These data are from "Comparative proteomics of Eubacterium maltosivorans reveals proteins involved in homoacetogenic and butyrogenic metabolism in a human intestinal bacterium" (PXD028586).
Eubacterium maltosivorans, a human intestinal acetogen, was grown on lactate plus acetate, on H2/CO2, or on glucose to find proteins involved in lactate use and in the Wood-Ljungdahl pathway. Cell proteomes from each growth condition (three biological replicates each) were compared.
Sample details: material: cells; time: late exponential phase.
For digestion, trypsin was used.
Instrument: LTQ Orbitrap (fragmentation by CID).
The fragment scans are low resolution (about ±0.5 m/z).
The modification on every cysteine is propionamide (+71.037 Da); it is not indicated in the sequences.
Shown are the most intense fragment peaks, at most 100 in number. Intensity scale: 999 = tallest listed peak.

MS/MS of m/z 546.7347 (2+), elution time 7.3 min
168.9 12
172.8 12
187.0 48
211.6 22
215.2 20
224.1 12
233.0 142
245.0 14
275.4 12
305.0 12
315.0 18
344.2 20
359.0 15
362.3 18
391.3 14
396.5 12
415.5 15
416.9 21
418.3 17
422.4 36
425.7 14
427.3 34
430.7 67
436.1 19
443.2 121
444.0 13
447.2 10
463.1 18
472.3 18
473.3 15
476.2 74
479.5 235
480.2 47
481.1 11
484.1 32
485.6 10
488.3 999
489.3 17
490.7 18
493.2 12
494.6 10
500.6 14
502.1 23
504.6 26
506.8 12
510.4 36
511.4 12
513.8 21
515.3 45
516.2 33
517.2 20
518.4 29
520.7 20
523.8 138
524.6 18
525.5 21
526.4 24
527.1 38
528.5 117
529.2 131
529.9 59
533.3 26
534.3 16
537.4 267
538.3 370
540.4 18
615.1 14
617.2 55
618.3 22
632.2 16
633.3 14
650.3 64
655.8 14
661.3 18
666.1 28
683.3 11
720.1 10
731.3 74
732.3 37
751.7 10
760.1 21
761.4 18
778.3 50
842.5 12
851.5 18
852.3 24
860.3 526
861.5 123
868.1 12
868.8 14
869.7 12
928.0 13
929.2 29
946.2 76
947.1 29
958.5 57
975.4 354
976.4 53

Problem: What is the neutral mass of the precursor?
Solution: It comes to 1091.455 Da, via (m/z − 1.00728) × 2.

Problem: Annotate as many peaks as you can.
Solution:
- y2 +DV, 233.0
- y4 +NE, 476.2
- y5 +C, 650.3
- y6 +Q, 778.3
- b4, 443.2
- b5 +C, 617.2
- b6 +N, 731.3
- b7 +E, 860.3
- b8 +D, 975.4
- b8 2+, 488.3
- precursor-H2O 2+, 537.4
- b4 13C, 444.0
- b5 13C, 618.3
- b6 13C, 732.3
- b7 13C, 861.5
- b8 13C, 976.4

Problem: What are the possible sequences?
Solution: KGEQCNEDV (very high)